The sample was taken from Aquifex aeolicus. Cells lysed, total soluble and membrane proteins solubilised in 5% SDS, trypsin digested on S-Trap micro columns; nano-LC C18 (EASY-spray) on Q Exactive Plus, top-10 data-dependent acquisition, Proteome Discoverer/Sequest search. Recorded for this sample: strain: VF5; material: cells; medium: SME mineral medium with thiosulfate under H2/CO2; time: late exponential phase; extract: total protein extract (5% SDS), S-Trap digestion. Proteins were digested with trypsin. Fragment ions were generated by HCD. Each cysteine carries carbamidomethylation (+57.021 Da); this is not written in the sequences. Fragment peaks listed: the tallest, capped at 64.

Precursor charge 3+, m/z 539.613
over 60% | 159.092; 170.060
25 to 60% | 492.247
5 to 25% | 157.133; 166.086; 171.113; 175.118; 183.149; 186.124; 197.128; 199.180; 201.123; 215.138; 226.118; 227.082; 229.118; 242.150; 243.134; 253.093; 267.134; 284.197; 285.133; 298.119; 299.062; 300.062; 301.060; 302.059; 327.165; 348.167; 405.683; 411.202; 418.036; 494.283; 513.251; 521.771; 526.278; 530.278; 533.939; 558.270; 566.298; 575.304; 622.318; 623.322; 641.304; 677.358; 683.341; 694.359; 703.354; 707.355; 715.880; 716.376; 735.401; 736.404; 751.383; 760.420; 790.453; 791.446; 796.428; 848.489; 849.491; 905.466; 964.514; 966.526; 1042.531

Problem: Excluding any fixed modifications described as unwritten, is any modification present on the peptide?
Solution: No reportable modification.

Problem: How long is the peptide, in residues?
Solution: The peptide is 14 residues long.

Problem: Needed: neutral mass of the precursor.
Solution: The expression (m/z − 1.00728) × 3 evaluates to 1615.817 Da.

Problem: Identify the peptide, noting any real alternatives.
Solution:
  WGALFHDIGKPQTF (0.99)

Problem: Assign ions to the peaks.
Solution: 159.09 [imm(W)], 166.09 [y1], 242.15 [int(GAL)], 267.13 [y2], 327.17 [int(PQT)], 492.25 [y4], 513.25 [y9-NH3(2+)], 521.77 [y9(2+)], 533.94 [prec-NH3(3+)], 575.30 [b5], 677.36 [y6], 694.36 [b6-H2O], 707.36 [y13-NH3(2+)], 715.88 [y13(2+)], 716.38 [y13(2+) 13C], 790.45 [y7], 905.47 [y8], 1042.53 [y9]

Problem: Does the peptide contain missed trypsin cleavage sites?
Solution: The peptide contains none.

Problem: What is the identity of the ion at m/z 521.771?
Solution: m/z 521.771 is assigned as y9(2+), that is, the last 9 residues (HDIGKPQTF), charge 2+.